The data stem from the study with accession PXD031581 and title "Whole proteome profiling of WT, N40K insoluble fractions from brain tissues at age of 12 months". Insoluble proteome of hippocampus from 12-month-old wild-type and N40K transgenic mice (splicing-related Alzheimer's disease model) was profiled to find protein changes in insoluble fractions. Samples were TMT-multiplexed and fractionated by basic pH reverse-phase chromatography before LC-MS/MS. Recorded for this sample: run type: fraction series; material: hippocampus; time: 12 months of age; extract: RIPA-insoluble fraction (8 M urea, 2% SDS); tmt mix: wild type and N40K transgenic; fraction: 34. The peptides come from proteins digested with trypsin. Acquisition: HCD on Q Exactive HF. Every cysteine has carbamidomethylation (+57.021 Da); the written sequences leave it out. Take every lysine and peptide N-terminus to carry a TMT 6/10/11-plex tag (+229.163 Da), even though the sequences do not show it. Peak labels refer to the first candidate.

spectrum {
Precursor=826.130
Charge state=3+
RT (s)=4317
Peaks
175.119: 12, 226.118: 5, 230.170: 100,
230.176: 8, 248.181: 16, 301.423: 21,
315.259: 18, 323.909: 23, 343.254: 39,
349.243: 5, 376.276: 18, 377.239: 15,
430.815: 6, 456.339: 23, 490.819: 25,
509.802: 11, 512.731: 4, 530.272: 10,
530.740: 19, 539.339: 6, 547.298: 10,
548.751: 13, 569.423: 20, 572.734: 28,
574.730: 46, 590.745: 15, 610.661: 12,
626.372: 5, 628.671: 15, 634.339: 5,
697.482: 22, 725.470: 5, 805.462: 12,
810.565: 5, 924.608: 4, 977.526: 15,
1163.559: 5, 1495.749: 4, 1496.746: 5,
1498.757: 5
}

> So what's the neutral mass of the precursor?
A neutral mass of 2475.368 Da follows from (m/z − 1.00728) × 3.

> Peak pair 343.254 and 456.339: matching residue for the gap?
A residue mass of 113.084, that of leucine or isoleucine (L/I), matches the observed gap of 113.085.

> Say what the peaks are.
376.28 = y1; 539.34 = y2; 626.37 = y3; 343.25 = b1; 456.34 = b2; 569.42 = b3; 697.48 = b4; 810.57 = b5; 924.61 = b6; 977.53 = y7-CH4SO; 315.26 = a1; 230.17 = cleaved tag

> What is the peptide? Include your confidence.
LLLQINPEREPGNM(ox)SYK
Certainty: 0.99

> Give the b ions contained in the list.
b1, b2, b3, b4, b5 and b6.

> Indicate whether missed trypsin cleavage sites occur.
1 left uncut: after R9.

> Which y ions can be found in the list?
y1, y2 and y3.

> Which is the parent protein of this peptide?
Huntingtin (Htt, P42859), residues 2574 to 2590.